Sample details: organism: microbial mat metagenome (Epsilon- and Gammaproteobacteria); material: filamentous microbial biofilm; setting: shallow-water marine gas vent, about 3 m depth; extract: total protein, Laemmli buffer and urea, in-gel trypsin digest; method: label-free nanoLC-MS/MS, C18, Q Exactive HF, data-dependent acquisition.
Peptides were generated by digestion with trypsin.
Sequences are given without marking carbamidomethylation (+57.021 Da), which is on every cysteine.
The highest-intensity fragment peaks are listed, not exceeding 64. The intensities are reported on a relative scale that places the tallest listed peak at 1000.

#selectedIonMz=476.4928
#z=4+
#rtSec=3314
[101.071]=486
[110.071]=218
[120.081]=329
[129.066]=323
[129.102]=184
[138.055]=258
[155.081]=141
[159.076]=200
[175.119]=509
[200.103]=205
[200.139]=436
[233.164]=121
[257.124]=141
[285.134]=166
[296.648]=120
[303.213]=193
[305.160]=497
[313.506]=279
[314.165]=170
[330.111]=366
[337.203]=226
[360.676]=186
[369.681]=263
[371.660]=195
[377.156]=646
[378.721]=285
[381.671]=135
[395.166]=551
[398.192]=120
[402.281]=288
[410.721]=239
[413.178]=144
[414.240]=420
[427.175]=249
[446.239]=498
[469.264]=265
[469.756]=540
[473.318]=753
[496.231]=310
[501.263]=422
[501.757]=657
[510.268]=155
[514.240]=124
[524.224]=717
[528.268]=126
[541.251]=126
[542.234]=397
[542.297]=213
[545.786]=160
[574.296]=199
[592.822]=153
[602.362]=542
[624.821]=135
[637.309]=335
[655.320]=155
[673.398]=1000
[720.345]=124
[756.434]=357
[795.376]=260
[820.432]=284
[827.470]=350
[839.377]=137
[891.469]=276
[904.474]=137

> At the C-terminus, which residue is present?
R = arginine.

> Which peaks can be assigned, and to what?
101.07: immonium Q | 110.07: immonium H | 120.08: immonium F | 129.07: internal GA | 159.08: internal TG | 175.12: y1+ | 200.10: internal AQ | 257.12: internal GAQ | 285.13: internal HF | 303.21: y2+ | 337.20: y6++ | 369.68: b6-H2O++ | 377.16: b3-H2O+ | 378.72: y7-CH4SO++ | 395.17: b3+ | 398.19: b7-H2O++ | 402.28: y3+ | 410.72: y7++ | 414.24: y8-CH4SO++ | 446.24: y8++ | 473.32: y4+ | 501.26: y9-H2O++ | 501.76: y9-NH3++ | 510.27: y9++ | 514.24: a4+ | 524.22: b4-H2O+ | 542.23: b4+ | 542.30: y11-CH4SO++ | 545.79: y10++ | 574.30: y11++ | 592.82: y12-CH4SO++ | 602.36: y5+ | 624.82: y12++ | 637.31: b5-H2O+ | 655.32: b5+ | 673.40: y6+ | 756.43: y7-CH4SO+ | 795.38: b7-H2O+ | 820.43: y7+ | 827.47: y8-CH4SO+ | 891.47: y8+

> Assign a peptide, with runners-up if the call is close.
EQHFITGAQAM[Oxidation]AEAVKR
Confidence: 0.99

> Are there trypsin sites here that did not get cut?
1 found, after K16.

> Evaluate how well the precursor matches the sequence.
Expected m/z 476.4927; deviation +0.2 ppm.